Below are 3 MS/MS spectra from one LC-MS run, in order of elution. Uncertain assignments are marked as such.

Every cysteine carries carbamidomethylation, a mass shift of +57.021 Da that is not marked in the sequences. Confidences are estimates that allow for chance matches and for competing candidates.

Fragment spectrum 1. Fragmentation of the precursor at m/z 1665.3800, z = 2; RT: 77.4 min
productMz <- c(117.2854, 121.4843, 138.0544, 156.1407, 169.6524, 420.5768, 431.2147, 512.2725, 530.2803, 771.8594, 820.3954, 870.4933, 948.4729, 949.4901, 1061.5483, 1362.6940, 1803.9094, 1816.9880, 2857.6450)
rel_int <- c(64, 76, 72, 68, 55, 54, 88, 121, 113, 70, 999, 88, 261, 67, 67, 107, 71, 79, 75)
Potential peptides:
#1 TITDVINIGIGGSDLGPLMVTEALKPYSSGGPR selected as M+1	about even, 60%
Neutral mass: 3328.745 Da (M+1 peak)
Peak assignments:
820.3954  y8
948.4729  y9
1362.6940  y13
431.2147  b4
530.2803  b5
870.4933  b8
512.2725  b5-H2O

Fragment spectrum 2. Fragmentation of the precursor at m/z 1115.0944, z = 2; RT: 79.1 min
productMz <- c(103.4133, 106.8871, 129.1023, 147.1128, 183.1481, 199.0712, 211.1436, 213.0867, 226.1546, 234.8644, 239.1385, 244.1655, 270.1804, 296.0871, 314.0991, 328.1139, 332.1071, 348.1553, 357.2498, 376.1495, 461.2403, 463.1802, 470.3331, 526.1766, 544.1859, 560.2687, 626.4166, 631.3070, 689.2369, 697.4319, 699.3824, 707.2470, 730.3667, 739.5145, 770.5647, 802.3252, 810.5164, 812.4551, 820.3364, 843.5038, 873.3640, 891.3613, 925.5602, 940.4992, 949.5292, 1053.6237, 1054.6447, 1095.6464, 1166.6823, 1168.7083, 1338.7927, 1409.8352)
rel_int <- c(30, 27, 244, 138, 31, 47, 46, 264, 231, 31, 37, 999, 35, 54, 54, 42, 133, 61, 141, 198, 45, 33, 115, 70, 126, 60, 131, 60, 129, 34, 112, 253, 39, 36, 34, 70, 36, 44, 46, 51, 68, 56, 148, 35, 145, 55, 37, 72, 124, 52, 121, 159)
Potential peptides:
#1 (ac)-SSDPDYLAAVDKWLGVLLPK	highly likely, 85%
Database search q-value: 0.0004; Protein match: Beta-galactosidase (GLB1, P16278); Residues: 149-168; Taxon: Homo sapiens; Neutral mass: 2228.174 Da
Peak assignments:
147.1128  y1
244.1655  y2
357.2498  y3
470.3331  y4
626.4166  y6
739.5145  y7
1168.7083  y10
1338.7927  y12
1409.8352  y13
843.5038  y15 2+
949.5292  y17 2+
332.1071  b3
544.1859  b5
707.2470  b6
820.3364  b7
891.3613  b8
129.1023  y1-H2O
226.1546  y2-H2O
199.0712  b2-H2O
314.0991  b3-H2O
526.1766  b5-H2O
689.2369  b6-H2O
802.3252  b7-H2O
873.3640  b8-H2O
183.1481  LP-CO internal
211.1436  LP internal
213.0867  DP internal
270.1804  LGV internal
328.1139  DPD internal
376.1495  PDY internal
560.2687  PDYLA internal
631.3070  PDYLAA internal

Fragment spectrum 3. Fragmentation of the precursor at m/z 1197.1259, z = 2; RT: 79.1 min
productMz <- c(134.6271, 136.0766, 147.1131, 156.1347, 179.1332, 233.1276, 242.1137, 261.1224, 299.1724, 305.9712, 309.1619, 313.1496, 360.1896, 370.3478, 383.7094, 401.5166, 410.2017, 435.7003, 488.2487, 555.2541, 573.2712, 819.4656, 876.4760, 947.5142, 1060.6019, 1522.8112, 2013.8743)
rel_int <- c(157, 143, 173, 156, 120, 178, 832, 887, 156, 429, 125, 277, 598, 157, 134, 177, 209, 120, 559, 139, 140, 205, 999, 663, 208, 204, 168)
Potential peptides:
#1 (ac)-AGAAPYVQAFDSLLAGPVAEYLK	less likely, 35%
Neutral mass: 2392.237 Da
Peak assignments:
147.1131  y1
819.4656  y7
876.4760  y8
947.5142  y9
1060.6019  y10
1522.8112  y14
242.1137  b3
313.1496  b4
410.2017  b5
573.2712  b6
555.2541  b6-H2O
233.1276  PY-CO internal
261.1224  PY internal
299.1724  VQA internal
360.1896  PYV internal
488.2487  PYVQ internal
136.0766  Y immonium

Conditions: Species of origin: Homo sapiens. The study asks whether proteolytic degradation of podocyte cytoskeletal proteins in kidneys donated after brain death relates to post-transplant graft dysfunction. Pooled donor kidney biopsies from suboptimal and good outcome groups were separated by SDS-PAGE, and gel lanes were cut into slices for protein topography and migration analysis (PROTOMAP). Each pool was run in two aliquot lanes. Conditions of this sample: run type: fraction series; material: kidney cortex biopsy, pooled; fraction: gel slice 12. The digestion used trypsin. Acquisition instrument: Q Exactive HF.